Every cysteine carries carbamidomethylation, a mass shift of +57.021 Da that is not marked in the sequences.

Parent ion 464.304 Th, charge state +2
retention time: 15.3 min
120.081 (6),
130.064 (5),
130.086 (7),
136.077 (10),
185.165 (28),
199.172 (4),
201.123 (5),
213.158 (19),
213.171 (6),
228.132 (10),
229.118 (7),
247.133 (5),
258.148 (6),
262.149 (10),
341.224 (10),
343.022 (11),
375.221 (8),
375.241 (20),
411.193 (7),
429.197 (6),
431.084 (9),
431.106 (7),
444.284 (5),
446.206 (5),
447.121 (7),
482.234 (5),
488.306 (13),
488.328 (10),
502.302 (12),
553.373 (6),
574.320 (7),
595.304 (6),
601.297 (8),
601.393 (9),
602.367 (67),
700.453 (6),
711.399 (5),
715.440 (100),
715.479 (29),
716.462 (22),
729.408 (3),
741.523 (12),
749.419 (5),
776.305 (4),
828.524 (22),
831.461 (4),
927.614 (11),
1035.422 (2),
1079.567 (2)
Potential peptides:
1) VLLNILSR [high]
Modified residues: none
Formula: C42H78N12O11
Calculated monoisotopic mass: 926.5913 Da
Matched intensity: 48%
Bond coverage: 6 of 7
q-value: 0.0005
Precursor neutral mass: 926.593 Da
What each peak is: {"715.440": "y6", "602.367": "y5", "185.165": "a2", "828.524": "y7", "375.241": "y3", "213.158": "b2", "488.328": "y4", "262.149": "y2", "553.373": "b5", "201.123": "LS internal"}

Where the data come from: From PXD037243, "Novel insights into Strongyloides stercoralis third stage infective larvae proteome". In terms of species, the sample is from Strongyloides stercoralis. 10,000 iL3 lysed in RapiGest/TEAB with sonication; reduced (TCEP), alkylated (iodoacetamide), trypsin-digested, C18 cleanup. Micro-LC (Halo C18) and nano-LC (PepMap C18) with TripleTOF 5600+ DDA; searched with ProteinPilot/Mascot against S. stercoralis UniProt. Sample conditions: material: infective third-stage larvae (iL3); time: 3 days agar plate culture; extract: RapiGest SF in TEAB lysate, tryptic digest. Digestion protease: trypsin. Spectra were acquired on TripleTOF 5600.